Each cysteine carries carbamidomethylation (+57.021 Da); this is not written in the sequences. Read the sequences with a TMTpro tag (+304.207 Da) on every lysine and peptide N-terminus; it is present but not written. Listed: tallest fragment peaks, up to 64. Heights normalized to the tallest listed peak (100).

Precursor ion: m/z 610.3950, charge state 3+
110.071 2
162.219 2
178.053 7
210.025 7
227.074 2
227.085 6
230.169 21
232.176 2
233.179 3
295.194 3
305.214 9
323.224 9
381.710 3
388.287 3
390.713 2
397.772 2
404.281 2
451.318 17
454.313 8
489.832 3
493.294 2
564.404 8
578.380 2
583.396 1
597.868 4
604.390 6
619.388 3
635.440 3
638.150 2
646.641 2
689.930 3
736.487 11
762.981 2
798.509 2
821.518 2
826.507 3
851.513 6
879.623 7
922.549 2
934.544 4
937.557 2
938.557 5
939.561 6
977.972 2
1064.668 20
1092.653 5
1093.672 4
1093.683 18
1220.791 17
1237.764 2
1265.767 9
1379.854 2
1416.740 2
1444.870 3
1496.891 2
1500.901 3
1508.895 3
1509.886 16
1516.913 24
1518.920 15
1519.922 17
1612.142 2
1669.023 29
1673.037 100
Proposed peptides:
* KGLADTALK, 99%
Modifications: only the fixed ones | Precursor error: +1.5 ppm | Explained intensity: 25% | Bond coverage: 8 of 8 | Neutral mass: 1828.163 Da | Order not fixed by the main ion series: none
Interpreted peaks:
451.32: y1+
564.40: y2+
635.44: y3+
736.49: y4+
851.51: y5+
922.55: y6+
1092.65: y8+
397.77: b2++
454.31: b3++
489.83: b4++
1093.68: b5+
597.87: b6++
1265.77: b7+
689.93: b8++
879.62: a3+
1237.76: a7+
604.39: prec-H2O+++
305.21: tag ion

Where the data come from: The proteins had been digested by trypsin. Instrument used: Orbitrap Exploris 480. Where isotope peaks gave a fragment's charge, it was converted to its singly charged m/z.